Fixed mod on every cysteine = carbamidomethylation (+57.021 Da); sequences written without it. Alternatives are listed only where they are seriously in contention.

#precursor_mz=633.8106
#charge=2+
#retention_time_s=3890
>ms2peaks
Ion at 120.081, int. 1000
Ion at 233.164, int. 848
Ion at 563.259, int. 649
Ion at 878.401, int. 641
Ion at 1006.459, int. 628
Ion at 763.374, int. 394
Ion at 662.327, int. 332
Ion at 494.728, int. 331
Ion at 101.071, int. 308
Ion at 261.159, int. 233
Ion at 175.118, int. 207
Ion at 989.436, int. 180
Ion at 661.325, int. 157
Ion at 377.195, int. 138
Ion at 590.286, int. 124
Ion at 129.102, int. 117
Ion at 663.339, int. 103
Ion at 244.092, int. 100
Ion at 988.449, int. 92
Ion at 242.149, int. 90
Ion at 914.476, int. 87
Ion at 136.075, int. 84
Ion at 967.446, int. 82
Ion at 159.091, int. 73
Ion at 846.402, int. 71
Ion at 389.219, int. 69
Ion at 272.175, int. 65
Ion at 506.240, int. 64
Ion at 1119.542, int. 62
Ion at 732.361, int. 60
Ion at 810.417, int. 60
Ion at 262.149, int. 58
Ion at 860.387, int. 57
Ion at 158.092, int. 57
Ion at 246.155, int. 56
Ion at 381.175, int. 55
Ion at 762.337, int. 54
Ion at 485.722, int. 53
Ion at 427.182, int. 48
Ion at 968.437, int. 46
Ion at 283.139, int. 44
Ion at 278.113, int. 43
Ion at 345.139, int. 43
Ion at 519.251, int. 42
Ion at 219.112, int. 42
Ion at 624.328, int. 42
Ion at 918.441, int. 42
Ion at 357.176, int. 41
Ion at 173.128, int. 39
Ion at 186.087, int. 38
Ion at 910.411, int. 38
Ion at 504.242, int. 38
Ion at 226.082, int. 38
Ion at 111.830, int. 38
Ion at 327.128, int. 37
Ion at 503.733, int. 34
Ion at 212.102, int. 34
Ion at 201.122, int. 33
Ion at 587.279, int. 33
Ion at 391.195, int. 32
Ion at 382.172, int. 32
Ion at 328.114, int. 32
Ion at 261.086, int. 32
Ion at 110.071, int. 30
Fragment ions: 101.071 -> imm(Q), 120.081 -> imm(F), 158.092 -> y1-NH3+, 173.128 -> internal-TV-CO, 175.118 -> y1+, 201.122 -> internal-TV, 233.164 -> a2+, 242.149 -> internal-LQ, 244.092 -> internal-QD, 246.155 -> y2+, 261.159 -> b2+, 327.128 -> internal-QDT-H2O, 345.139 -> internal-QDT, 357.176 -> internal-LQD, 377.195 -> y3+, 389.219 -> b3+, 494.728 -> y9-H2O++, 503.733 -> y9++, 504.242 -> b4+, 506.240 -> y4+, 563.259 -> y5+, 587.279 -> b5-H2O+, 662.327 -> y6+, 763.374 -> y7+, 860.387 -> y8-H2O+, 878.401 -> y8+, 988.449 -> y9-H2O+, 989.436 -> y9-NH3+, 1006.459 -> y9+, 1119.542 -> y10+
Possible peptides:
1) FLQDTVGEMAR - 99%
PTMs: none
Error: -0.6 ppm
Intensity explained: 77%
Cleavages seen: 10 of 10
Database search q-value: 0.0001
Order not shown by the fragments: none

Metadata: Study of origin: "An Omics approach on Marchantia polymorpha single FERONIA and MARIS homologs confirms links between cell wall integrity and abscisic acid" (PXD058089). Species of origin: Marchantia polymorpha. Sample conditions: run type: fraction series; material: thallus with rhizoids; pooled conditions: Tak-1, Tak-2, Mpfer-1, Mpmri-1; extract: strong cation exchange fractionation; fraction: SCX fraction 7. Proteins were digested with trypsin. The peptide ions were fragmented by HCD; the mass spectrometer was Q Exactive Plus.